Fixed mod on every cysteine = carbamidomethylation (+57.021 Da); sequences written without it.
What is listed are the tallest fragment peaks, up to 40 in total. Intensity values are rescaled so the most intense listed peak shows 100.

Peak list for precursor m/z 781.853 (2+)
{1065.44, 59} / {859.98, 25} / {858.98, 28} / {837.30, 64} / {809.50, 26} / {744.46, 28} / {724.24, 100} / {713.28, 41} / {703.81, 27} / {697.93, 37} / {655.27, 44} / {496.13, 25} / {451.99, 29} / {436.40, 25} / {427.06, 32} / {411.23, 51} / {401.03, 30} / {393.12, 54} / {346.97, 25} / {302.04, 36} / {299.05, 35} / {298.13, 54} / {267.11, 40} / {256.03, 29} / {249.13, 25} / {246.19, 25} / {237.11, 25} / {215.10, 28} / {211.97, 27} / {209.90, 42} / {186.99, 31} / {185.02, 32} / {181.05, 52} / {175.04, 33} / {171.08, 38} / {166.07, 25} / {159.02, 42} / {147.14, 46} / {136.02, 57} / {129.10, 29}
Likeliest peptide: HCLPSELLDACTF
Confidence in the match: 99%
Chemical formula: C67H103N17O22S2 | Matched intensity: 34% | Backbone bonds with an ion: 8 of 12 | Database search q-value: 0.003 | Neutral mass: 1561.691 Da
Peak labels: y1 166.07, y2 267.11, y3 427.06, b2 298.13, b3 411.23, b6 724.24, b7 837.30, b9 1065.44, y2-H2O 249.13, b3-H2O 393.12

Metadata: Proteins were proteolysed with trypsin. Dissociation method: HCD. Expect fragment mass errors of up to 0.5 m/z.